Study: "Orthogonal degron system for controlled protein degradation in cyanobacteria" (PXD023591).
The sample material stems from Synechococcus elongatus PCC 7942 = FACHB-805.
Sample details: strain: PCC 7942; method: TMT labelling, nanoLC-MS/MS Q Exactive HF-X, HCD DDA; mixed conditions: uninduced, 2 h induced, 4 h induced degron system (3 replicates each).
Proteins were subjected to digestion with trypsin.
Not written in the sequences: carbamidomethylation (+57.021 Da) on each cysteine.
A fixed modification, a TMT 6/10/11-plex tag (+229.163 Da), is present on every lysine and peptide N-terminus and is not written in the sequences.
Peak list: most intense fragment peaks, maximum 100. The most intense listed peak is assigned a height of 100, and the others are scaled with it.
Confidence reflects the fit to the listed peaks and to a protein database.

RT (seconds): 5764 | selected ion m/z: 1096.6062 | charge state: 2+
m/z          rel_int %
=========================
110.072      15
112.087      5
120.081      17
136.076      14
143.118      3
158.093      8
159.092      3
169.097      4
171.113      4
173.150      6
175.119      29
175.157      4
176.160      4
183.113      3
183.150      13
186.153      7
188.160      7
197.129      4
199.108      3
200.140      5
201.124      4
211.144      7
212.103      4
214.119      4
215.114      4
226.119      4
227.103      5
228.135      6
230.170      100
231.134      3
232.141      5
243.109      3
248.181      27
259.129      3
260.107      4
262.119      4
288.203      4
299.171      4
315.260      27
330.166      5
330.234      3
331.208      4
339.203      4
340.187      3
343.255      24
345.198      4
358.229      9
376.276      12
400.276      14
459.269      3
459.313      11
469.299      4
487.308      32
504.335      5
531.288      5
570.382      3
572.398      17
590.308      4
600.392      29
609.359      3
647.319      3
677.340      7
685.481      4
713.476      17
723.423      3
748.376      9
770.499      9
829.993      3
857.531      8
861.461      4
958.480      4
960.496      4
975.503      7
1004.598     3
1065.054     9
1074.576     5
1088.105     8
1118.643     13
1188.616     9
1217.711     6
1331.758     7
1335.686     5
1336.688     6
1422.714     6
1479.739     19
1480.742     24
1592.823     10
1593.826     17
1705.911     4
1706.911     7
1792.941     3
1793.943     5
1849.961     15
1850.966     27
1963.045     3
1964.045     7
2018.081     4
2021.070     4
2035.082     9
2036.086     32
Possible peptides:
#1 IGSLLGSFNVNIASMQVGR [very strong]
Formula: C93[13C]4H163N26[15N]O28S; Monoisotopic mass: 2191.1986 Da; Mass error: -0.3 ppm; Cleavages seen: 18 of 18; Protein match: D-3-phosphoglycerate dehydrogenase (Synpcc7942_1501, Q31N38); Protein's organism: Synechococcus elongatus; Measured neutral mass: 2191.198 Da; Residues the ladder does not order: none
Ion assignments: 230.17 [tag ion], 487.31 [b3], 175.12 [y1], 600.39 [b4], 1850.97 [y18 13C], 315.26 [a1], 343.26 [b1], 1480.74 [y14 13C], 1479.74 [y14], 572.40 [a4], 1593.83 [y15 13C], 713.48 [b5], 120.08 [F immonium], 1849.96 [y18], 400.28 [b2], 1118.64 [b9], 459.31 [a3], 1592.82 [y15], 770.50 [b6], 1188.62 [y11], 748.38 [y7], 158.09 [y1-17], 857.53 [b7], 1331.76 [b11], 1706.91 [y16 13C], 975.50 [y9], 677.34 [y6], 1422.71 [y13], 228.14 [internal-NI], 1336.69 [y12 13C], 1217.71 [b10], 232.14 [y2], 1793.94 [y17 13C], 1074.58 [y10], 112.09 [R-17 immonium], 1335.69 [y12], 200.14 [internal-NI-28], 469.30 [b3-18], 201.12 [internal-SL], 685.48 [a5], 861.46 [y8], 215.11 [y2-17], 214.12 [internal-NV], 331.21 [y3], 590.31 [y5], 299.17 [internal-NIA], 171.11 [internal-LG], 2018.08 [b18], 958.48 [y9-17], 260.11 [internal-MQ], 1705.91 [y16], 262.12 [internal-FN], 459.27 [y4], 1792.94 [y17], 143.12 [internal-LG-28], 1004.60 [b8], 183.11 [internal-SL-18]